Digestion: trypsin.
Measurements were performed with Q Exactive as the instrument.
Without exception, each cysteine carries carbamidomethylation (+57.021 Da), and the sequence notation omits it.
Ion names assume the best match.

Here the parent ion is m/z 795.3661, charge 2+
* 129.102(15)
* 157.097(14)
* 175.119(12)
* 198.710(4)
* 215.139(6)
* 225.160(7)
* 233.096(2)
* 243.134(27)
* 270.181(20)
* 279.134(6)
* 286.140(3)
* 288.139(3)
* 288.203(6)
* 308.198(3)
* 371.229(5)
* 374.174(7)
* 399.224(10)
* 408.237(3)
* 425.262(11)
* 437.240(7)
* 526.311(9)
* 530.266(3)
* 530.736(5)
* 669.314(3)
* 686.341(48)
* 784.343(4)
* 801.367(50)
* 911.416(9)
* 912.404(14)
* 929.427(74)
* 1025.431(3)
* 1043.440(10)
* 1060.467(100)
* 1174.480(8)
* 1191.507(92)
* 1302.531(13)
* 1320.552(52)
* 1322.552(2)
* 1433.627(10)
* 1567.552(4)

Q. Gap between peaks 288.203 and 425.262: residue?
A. Gap: 137.059 | Match: histidine (H) | Residue mass: 137.059

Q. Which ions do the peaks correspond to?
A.
| m/z | ion |
|---|---|
| 175.119 | y1 +R |
| 288.203 | y2 +I |
| 425.262 | y3 +H |
| 526.311 | y4 +T |
| 686.341 | y5 +C |
| 801.367 | y6 +D |
| 929.427 | y7 +Q |
| 1060.467 | y8 +M |
| 530.736 | y8++ |
| 1191.507 | y9 +M |
| 1320.552 | y10 +E |
| 1433.627 | y11 +L |
| 157.097 | b2 +GV |
| 270.181 | b3 +L |
| 399.224 | b4 +E |
| 530.266 | b5 +M |
| 1302.531 | b11 |
| 408.237 | y3-NH3 |
| 669.314 | y5-NH3 |
| 784.343 | y6-NH3 |
| 911.416 | y7-H2O |
| 912.404 | y7-NH3 |
| 1043.440 | y8-NH3 |
| 1174.480 | y9-NH3 |
| 129.102 | a2 |
| 371.229 | a4 |
| 215.139 | int(LE-CO) |
| 243.134 | int(LE) |
| 374.174 | int(LEM) |

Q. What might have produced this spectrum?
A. GVLEMMQDCTHIR
Estimated confidence: 0.99